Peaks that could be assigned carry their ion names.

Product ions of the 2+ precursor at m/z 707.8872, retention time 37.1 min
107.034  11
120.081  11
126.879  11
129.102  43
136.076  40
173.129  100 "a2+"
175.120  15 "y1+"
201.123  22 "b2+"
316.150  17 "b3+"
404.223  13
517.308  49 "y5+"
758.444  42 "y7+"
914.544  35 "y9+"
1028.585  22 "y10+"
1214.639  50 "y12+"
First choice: TVDANGVQIGVVSR, 99%
Modified residues: none; Calculated mass: 1413.7576 Da

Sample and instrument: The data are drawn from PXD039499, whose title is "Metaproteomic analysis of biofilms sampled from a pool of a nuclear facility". Biofilms were scraped from the walls of a nuclear facility storage pool at four locations. Each sample was analysed once by metaproteomics to identify taxa and compare the functions of the two main genera. Bead-beating extraction, short SDS-PAGE band, reduction and alkylation, trypsin digestion; nanoLC on C18, 60 min gradient, Q Exactive HF data-dependent top20. Conditions of this sample: organism: biofilm bacterial community (Sphingomonas, Caulobacter, Acidovorax); material: biofilm scraped from pool wall; setting: storage pool for radioactive materials in a nuclear facility. Proteins were subjected to digestion with trypsin. The experiment used Q Exactive HF as its mass spectrometer.